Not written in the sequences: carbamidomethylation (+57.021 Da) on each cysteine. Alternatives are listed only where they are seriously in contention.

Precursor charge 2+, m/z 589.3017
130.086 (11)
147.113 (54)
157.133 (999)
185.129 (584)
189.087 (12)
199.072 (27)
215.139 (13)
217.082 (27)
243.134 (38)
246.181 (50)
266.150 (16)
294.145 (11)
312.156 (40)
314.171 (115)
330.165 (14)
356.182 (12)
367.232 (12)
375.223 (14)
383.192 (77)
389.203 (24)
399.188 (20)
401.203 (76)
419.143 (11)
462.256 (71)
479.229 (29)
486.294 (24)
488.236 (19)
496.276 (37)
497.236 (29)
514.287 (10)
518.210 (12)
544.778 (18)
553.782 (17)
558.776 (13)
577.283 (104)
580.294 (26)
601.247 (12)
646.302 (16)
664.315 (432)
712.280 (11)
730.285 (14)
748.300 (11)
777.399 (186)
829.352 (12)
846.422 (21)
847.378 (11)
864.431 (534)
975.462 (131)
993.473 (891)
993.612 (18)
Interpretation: AIESLSDSEVK [firm, 99%]
Modified residues: none | Chemical formula: C49H84N12O21 | Error: +1.2 ppm | Matched intensity: 96% | Bond coverage: 10 of 10 | Protein: Pre-mRNA-splicing factor cwf3 (cwf3, Q9P7R9) | Organism: Schizosaccharomyces pombe | Residues whose order the peaks leave open: none
Fragment matches:
y1+ 147.113
y2+ 246.181
y3+ 375.223
y4+ 462.256
y5+ 577.283
y6+ 664.315
y7+ 777.399
y7++ 389.203
y8+ 864.431
y9+ 993.473
y9++ 497.236
y10++ 553.782
b2+ 185.129
b3+ 314.171
b4+ 401.203
b5+ 514.287
y1-NH3+ 130.086
y6-H2O+ 646.302
y8-H2O+ 846.422
y9-H2O+ 975.462
y9-H2O++ 488.236
y10-H2O++ 544.778
b4-H2O+ 383.192
b5-H2O+ 496.276
a2+ 157.133
a5+ 486.294
precursor-H2O++ 580.294
internal-ES-CO 189.087
internal-ES-H2O 199.072
internal-IE-CO 215.139
internal-ES 217.082
internal-IE 243.134
internal-IES-H2O 312.156
internal-IES 330.165
internal-SDSE 419.143

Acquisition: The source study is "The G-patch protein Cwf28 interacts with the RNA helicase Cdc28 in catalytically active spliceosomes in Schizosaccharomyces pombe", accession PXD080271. The sample was obtained from Schizosaccharomyces pombe. Experimental condition: strain: h- cwf28-TAP::KanMX4; genotype: Cwf28 C-terminally TAP-tagged; material: tandem affinity purification eluate from cells; treatment: bait: Cwf28-TAP; medium: YE + 5S, 32 °C; extract: tandem affinity purification, tryptic digest. Protein cleavage by trypsin. The instrument was LTQ Orbitrap Elite, and the fragmentation method was HCD.